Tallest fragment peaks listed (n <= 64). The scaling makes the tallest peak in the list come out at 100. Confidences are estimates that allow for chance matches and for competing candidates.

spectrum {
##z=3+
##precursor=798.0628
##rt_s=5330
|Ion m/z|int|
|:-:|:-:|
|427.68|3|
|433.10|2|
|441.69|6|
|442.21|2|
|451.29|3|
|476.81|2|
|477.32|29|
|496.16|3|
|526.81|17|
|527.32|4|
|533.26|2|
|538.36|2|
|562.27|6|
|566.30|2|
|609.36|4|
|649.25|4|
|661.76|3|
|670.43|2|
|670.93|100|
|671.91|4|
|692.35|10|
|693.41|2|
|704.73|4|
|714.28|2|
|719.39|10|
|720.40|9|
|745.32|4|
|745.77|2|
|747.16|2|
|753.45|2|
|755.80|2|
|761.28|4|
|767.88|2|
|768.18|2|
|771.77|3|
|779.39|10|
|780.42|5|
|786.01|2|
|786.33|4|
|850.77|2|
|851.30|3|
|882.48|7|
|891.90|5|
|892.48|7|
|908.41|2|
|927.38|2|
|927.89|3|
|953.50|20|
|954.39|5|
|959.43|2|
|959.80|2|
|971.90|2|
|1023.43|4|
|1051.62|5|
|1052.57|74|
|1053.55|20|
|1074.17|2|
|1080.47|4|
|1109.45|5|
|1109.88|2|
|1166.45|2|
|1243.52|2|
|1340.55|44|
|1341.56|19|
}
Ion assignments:
477.32: b5²⁺
496.16: y4
526.81: b6²⁺
533.26: b2
670.93: y12²⁺
692.35: y6
693.41: y6 iso1
719.39: b3
779.39: y7
780.42: y7 iso1
882.48: b4
908.41: y8
953.50: b5
954.39: b5 iso1
1023.43: y9
1052.57: b6
1053.55: b6 iso1
1080.47: y10
1243.52: y11
1340.55: y12
1341.56: y12 iso1
Interpretation: [TMTpro]-LDWYAVPYGDESPVTGYR
ID confidence: 99%
Close rivals: none found
Elemental formula: C105[13C]7H159N23[15N]2O33 | Calculated mass: 2391.1708 Da | Precursor mass error: -1.8 ppm | Protein: Ring canal kelch-like protein (KY5_0169, A0A291Q108) | Measured neutral mass: 2391.167 Da | Order not shown by the fragments: L1-D2, P13-V14, T15-R18

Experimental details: The origin of the sample is Streptomyces formicae. Digestion enzyme: trypsin. Spectra were acquired by CID fragmentation; the instrument was Orbitrap Eclipse. Fragment m/z values are accurate only to about 0.5.